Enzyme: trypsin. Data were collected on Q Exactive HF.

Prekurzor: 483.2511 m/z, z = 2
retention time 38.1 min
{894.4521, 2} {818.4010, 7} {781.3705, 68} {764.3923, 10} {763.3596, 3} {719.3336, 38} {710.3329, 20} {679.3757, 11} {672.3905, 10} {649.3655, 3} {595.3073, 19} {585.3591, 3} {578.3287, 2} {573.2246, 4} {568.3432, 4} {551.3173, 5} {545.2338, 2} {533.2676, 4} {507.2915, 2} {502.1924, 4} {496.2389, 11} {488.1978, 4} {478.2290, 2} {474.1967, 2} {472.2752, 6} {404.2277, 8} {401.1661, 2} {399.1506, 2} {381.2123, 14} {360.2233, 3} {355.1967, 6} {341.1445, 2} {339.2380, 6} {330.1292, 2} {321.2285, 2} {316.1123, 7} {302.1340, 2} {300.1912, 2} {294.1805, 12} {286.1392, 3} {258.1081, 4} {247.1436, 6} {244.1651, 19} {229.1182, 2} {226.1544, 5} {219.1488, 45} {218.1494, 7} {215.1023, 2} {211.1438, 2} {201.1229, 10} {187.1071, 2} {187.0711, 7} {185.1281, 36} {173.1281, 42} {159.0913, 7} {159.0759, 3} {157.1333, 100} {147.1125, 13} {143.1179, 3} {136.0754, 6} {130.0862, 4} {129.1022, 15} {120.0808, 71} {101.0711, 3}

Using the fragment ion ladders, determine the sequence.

The 2+ precursor ion, m/z 483.2511, has neutral mass 964.488 Da.

The y series goes from the C-terminus, and its starting value is water plus a proton (19.018):
y1 147.1125: +128.0947 = K
y2 294.1805: +147.0680 = F
y3 381.2123: +87.0318 = S
y4 496.2389: +115.0266 = D
y5 595.3073: +99.0684 = V
y6 710.3329: +115.0256 = D
y7 781.3705: +71.0376 = A
y8 894.4521: +113.0816 = L/I
Subtract the last y ion from the whole peptide (MH+): 71.04 = A

The matching sequence is ALADVDSFK, which has a calculated mass of 964.487 Da. The ladders do not distinguish L from I.

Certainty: very strong, 99%
Assigned peaks: a(2) = 157.1333, Imm-F = 120.0808, y(7) = 781.3705, b(2) = 185.1281, y(6) = 710.3329, y(5) = 595.3073, y(1)-H2O = 129.1022, y(3) = 381.2123, y(1) = 147.1125, y(2) = 294.1805, y(4) = 496.2389, internal AD = 187.0711, y(1)-NH3 = 130.0862, y(7)-H2O = 763.3596, internal ADV = 286.1392, internal AD-CO = 159.0759, y(8) = 894.4521, internal VDS = 302.1340, internal ADVD = 401.1661, internal DVD = 330.1292, internal DV = 215.1023, y(4)-H2O = 478.2290, internal DV-CO = 187.1071
Looks chimeric with: KPLPDQVSIVEPK, charge 3, m/z 483.95; its peaks: b(2) = 226.1544, y(2) = 244.1651, b(3) = 339.2380, y(4) = 472.2752, b(5) = 551.3173, y(5) = 585.3591, y(6) = 672.3905, b(6) = 679.3757